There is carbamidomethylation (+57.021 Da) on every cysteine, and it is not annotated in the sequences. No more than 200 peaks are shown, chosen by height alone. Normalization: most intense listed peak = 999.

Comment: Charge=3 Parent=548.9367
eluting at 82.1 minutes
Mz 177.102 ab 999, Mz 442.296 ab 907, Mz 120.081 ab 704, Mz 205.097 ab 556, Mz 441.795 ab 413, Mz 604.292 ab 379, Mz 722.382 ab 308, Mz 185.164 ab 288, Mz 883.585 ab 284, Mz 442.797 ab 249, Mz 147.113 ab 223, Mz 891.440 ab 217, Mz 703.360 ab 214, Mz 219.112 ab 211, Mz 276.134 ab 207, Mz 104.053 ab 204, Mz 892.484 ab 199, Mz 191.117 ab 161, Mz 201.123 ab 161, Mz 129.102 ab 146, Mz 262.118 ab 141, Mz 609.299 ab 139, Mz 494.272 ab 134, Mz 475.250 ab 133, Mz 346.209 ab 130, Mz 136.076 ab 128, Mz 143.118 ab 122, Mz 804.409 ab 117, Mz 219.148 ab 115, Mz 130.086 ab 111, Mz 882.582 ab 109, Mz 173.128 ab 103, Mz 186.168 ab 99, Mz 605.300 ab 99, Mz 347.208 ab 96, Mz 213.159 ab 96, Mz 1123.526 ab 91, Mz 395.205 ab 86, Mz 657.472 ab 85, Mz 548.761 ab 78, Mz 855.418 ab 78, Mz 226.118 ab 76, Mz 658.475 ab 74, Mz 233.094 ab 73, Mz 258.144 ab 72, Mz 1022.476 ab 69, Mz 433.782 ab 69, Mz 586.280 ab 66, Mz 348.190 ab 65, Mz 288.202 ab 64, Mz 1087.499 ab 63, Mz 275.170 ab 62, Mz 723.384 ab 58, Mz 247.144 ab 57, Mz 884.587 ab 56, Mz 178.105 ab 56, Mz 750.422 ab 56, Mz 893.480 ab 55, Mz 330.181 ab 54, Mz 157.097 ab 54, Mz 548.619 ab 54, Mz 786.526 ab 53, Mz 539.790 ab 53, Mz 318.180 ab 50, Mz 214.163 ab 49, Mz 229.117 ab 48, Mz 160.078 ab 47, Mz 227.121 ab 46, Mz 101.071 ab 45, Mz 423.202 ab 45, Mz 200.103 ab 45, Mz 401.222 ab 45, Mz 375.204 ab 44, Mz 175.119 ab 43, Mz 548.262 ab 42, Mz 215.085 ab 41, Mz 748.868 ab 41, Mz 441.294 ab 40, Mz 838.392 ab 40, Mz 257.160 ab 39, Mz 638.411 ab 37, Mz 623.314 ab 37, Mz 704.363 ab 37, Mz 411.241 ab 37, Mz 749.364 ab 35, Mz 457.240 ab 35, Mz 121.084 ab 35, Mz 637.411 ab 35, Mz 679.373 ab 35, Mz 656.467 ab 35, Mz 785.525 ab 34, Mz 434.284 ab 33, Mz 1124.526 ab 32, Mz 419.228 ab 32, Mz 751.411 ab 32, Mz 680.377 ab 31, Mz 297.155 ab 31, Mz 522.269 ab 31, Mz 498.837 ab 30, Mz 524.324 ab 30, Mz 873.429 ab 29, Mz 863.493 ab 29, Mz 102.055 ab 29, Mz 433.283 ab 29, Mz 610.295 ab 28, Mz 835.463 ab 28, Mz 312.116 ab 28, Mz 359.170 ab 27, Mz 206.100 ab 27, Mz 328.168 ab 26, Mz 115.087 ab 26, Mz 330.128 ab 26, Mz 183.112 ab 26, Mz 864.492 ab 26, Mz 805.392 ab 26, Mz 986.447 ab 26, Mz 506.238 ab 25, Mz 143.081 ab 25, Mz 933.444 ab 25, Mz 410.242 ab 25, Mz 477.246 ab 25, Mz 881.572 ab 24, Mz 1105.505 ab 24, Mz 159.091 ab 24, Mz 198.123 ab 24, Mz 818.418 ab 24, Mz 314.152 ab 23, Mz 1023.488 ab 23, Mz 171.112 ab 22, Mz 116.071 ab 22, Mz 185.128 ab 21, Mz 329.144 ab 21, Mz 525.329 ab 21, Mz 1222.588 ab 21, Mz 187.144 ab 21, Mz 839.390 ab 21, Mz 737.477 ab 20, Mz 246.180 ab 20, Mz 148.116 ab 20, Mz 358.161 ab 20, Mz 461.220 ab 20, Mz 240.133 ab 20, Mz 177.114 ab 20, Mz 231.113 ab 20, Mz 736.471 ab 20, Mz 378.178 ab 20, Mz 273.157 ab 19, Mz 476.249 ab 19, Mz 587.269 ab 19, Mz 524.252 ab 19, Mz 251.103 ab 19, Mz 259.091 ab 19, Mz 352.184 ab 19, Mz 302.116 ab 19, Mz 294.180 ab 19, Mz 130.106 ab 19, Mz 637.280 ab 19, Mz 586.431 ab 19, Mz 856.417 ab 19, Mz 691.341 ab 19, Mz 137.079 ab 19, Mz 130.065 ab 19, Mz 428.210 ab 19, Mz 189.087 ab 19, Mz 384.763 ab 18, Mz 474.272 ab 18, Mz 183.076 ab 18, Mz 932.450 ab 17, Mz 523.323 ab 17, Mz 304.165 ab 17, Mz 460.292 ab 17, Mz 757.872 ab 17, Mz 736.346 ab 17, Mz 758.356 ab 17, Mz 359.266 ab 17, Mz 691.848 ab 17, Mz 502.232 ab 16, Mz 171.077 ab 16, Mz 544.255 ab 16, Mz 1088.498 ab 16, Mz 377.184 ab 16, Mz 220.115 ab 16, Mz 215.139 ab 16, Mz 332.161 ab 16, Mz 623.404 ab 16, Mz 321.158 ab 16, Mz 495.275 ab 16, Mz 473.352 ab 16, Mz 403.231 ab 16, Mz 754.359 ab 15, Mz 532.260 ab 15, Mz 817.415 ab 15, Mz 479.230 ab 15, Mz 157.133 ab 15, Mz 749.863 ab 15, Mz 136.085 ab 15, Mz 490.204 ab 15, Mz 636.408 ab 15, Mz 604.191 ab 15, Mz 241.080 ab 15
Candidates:
  GFAFVTMSTVEEAQK (0.99)
PTMs: none
Formula: C73H113N17O24S
Precursor error: +1.1 ppm
Matched intensity: 49%
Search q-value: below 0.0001
Organism: Marchantia polymorpha
Residues whose order the peaks leave open: G1-F2
Fragment ions:
m/z 147.11: y1
m/z 275.17: y2
m/z 346.21: y3
m/z 475.25: y4
m/z 604.29: y5
m/z 703.36: y6
m/z 352.18: y6 2+
m/z 804.41: y7
m/z 891.44: y8
m/z 1022.48: y9
m/z 1123.53: y10
m/z 1222.59: y11
m/z 205.10: b2
m/z 276.13: b3
m/z 423.20: b4
m/z 522.27: b5
m/z 623.31: b6
m/z 754.36: b7
m/z 129.10: y1-H2O
m/z 130.09: y1-NH3
m/z 257.16: y2-H2O
m/z 258.14: y2-NH3
m/z 457.24: y4-H2O
m/z 586.28: y5-H2O
m/z 587.27: y5-NH3
m/z 873.43: y8-H2O
m/z 736.35: b7-H2O
m/z 177.10: a2
m/z 171.08: int(ST-H2O)
m/z 173.13: int(VT-CO)
m/z 183.11: int(VT-H2O)
m/z 189.09: int(ST)
m/z 191.12: int(FA-CO)
m/z 200.10: int(AQ)
m/z 201.12: int(VT)
m/z 215.09: int(TM-H2O)
m/z 219.11: int(FA)
m/z 219.15: int(FV-CO)
m/z 229.12: int(VE)
m/z 233.09: int(TM)
m/z 241.08: int(EE-H2O)
m/z 247.14: int(FV)
m/z 259.09: int(EE)
m/z 312.12: int(EEA-H2O)
m/z 314.15: int(VTM-H2O)
m/z 318.18: int(AFV)
m/z 329.14: int(EAQ)
m/z 330.13: int(EEA)
m/z 330.18: int(FVT-H2O)
m/z 332.16: int(VTM)
m/z 348.19: int(FVT)
m/z 358.16: int(VEE)
m/z 419.23: int(AFVT)
m/z 479.23: int(FVTM)
m/z 101.07: immonium Q
m/z 102.06: immonium E
m/z 104.05: immonium M
m/z 120.08: immonium F
m/z 121.08: immonium F isotope
m/z 130.11: y1-H2O isotope
m/z 148.12: y1 isotope
m/z 178.11: a2 isotope
m/z 206.10: b2 isotope
m/z 220.12: int(FA) isotope
m/z 476.25: y4 isotope
m/z 605.30: y5 isotope
m/z 704.36: y6 isotope
m/z 1023.49: y9 isotope
m/z 1124.53: y10 isotope
Looks chimeric with: GFGILDVGYR, 2+, precursor 548.79. Ions: y1 175.12, b3 262.12, b4 375.20, y3 395.21, y4 494.27, y5 609.30, y6 722.38, y7 835.46, y8 892.48

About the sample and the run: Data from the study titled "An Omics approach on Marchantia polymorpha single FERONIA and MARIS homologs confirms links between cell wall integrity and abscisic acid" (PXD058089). The origin of the sample is Marchantia polymorpha. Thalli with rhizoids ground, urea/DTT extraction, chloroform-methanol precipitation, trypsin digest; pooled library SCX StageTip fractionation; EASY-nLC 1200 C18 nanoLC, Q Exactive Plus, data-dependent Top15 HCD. Sample details: run type: fraction series; material: thallus with rhizoids; pooled conditions: Tak-1, Tak-2, Mpfer-1, Mpmri-1; extract: strong cation exchange fractionation; fraction: SCX fraction 8. Digestion enzyme: trypsin. Fragmentation: HCD; instrument: Q Exactive Plus.